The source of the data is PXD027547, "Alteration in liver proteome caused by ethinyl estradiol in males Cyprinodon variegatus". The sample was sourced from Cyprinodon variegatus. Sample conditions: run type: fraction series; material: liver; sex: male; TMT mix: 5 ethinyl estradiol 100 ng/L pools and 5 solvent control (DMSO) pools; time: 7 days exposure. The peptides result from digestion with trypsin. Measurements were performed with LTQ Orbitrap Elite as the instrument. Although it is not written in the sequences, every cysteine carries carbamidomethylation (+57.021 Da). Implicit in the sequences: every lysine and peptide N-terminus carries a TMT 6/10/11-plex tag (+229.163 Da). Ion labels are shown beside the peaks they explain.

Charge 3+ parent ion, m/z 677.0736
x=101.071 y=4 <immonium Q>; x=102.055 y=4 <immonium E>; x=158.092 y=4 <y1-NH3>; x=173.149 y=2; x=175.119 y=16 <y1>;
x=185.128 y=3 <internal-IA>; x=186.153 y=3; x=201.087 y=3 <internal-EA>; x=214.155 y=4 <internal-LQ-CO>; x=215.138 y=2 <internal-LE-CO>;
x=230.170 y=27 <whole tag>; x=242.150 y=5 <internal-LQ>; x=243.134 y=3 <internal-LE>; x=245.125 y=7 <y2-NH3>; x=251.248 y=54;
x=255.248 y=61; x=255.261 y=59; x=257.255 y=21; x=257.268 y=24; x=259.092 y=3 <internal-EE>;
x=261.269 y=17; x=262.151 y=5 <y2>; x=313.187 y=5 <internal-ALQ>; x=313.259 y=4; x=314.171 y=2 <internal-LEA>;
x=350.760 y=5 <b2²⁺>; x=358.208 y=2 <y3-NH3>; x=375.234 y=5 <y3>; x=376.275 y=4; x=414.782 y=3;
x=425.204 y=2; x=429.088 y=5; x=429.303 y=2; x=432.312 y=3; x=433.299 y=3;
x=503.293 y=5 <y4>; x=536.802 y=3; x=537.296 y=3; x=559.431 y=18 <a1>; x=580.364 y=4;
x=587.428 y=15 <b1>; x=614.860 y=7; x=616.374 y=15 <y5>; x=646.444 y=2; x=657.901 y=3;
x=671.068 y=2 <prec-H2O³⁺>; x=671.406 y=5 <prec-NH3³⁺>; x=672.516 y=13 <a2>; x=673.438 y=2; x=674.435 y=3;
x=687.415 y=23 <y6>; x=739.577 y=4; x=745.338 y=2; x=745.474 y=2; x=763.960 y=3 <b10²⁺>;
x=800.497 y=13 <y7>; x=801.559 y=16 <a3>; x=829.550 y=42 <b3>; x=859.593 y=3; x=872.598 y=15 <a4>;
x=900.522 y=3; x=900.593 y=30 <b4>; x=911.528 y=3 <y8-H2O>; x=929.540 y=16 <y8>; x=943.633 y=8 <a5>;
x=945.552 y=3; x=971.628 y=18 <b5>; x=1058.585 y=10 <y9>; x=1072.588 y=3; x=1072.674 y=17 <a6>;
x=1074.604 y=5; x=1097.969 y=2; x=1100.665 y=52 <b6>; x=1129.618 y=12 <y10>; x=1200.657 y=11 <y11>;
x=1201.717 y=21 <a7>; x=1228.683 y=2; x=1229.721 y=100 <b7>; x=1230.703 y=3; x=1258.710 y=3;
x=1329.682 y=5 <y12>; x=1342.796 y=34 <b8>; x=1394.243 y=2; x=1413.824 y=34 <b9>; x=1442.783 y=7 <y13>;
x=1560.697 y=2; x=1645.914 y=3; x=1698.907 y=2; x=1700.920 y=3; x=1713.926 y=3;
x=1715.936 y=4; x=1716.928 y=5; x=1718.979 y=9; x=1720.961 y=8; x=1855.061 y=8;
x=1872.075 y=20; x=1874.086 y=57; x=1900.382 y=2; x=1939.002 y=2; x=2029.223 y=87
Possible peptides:
  KLEAAEEIALQLSR	very strong
Modified residues: only the fixed ones
Monoisotopic mass: 2028.1985 Da
Precursor error: +0.2 ppm
Share of listed intensity explained: 55%
Bond coverage: 13 of 13
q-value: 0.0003
Residues the ladder does not order: none